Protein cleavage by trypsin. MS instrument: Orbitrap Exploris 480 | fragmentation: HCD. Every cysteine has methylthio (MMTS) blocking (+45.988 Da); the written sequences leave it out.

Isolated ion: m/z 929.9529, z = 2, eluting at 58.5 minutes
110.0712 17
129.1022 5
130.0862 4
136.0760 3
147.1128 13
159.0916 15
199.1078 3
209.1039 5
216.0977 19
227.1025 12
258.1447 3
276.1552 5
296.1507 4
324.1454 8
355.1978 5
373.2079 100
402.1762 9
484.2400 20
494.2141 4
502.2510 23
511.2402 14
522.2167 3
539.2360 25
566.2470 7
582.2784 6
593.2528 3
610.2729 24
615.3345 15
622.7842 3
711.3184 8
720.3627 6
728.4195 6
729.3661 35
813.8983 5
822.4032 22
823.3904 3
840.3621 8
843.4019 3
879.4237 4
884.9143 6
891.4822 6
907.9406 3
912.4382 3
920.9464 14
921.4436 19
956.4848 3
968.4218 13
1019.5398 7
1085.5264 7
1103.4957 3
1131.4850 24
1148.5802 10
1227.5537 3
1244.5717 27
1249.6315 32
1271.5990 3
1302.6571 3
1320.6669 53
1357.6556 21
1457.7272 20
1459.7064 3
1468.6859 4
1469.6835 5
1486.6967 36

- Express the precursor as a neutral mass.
  1857.891 Da, i.e. (m/z − 1.00728) × 2.

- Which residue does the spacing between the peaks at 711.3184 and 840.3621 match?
  Observed difference: 129.0437. Matching residue: glutamate (E). Residue mass: 129.0426.

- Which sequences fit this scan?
    TNWHATEQYIIEPEK: 0.99

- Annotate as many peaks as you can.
  373.2079 y3, 1320.6669 y11, 1486.6967 b12, 729.3661 y12^2, 1249.6315 y10, 1244.5717 b10, 539.2360 b4, 1131.4850 b9, 610.2729 b5, 502.2510 y4, 822.4032 y13^2, 1357.6556 b11, 484.2400 y4-H2O, 1457.7272 y12, 921.4436 parent-NH3^2, 216.0977 b2, 110.0712 imm(H), 615.3345 y5, 159.0916 imm(W), 511.2402 a4, 920.9464 parent-H2O^2, 968.4218 b8, 147.1128 y1, 227.1025 EP internal, 1148.5802 y9, 402.1762 b3, 840.3621 b7, 324.1454 WH internal, 711.3184 b6, 566.2470 b9^2, 1019.5398 y8, 891.4822 y7, 728.4195 y6, 582.2784 a5, 720.3627 y12-H2O^2, 813.8983 y13-NH3^2, 355.1978 y3-H2O, 129.1022 y1-H2O, 276.1552 y2, 209.1039 HA internal, 1469.6835 b12-H2O+i, 879.4237 y14^2, 1468.6859 b12-H2O, 130.0862 y1-NH3, 296.1507 WH-CO internal, 199.1078 EP-CO internal, 622.7842 b10^2, 258.1447 y2-H2O, 136.0760 imm(Y), 1302.6571 y11-H2O, 1103.4957 a9, 522.2167 TEQY internal